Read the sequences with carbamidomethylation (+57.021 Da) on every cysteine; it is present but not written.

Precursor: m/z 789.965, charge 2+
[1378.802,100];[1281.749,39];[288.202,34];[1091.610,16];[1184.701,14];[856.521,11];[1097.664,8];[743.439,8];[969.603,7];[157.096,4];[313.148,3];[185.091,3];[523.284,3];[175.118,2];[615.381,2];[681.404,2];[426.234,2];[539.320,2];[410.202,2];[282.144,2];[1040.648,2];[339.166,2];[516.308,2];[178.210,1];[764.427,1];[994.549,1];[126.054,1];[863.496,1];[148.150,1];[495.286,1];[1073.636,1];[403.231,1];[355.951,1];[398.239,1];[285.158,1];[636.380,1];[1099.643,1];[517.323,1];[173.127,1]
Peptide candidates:
1. LSPPSGALLQVLDLR (prob. 99%)
Mods: none
Cleavages seen: 13 of 14
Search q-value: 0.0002
Fragment assignments:
[1378.802,100] <y13>;[1281.749,39] <y12>;[288.202,34] <y2>;[1091.610,16] <n/a>;[1184.701,14] <y11>;[856.521,11] <y7>;[1097.664,8] <y10>;[743.439,8] <y6>;[969.603,7] <y8>;[157.096,4] <int SP-28>;[313.148,3] <int PSGA>;[185.091,3] <int SP>;[523.284,3] <int PPSGAL>;[175.118,2] <y1>;[615.381,2] <y5>;[681.404,2] <n/a>;[426.234,2] <int PSGAL>;[539.320,2] <int PSGALL>;[410.202,2] <int PPSGA>;[282.144,2] <int SPP>;[1040.648,2] <y9>;[339.166,2] <int PPSG>;[516.308,2] <y4>;[178.210,1] <n/a>;[764.427,1] <n/a>;[994.549,1] <n/a>;[126.054,1] <n/a>;[863.496,1] <n/a>;[148.150,1] <n/a>;[495.286,1] <n/a>;[1073.636,1] <n/a>;[403.231,1] <y3>;[355.951,1] <n/a>;[398.239,1] <n/a>;[285.158,1] <n/a>;[636.380,1] <n/a>;[1099.643,1] <n/a>;[517.323,1] <n/a>;[173.127,1] <a2>

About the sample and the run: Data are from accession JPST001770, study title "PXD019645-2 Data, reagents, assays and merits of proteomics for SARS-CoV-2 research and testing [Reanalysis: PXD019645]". The digest was prepared with trypsin. Run on Orbitrap Fusion Lumos.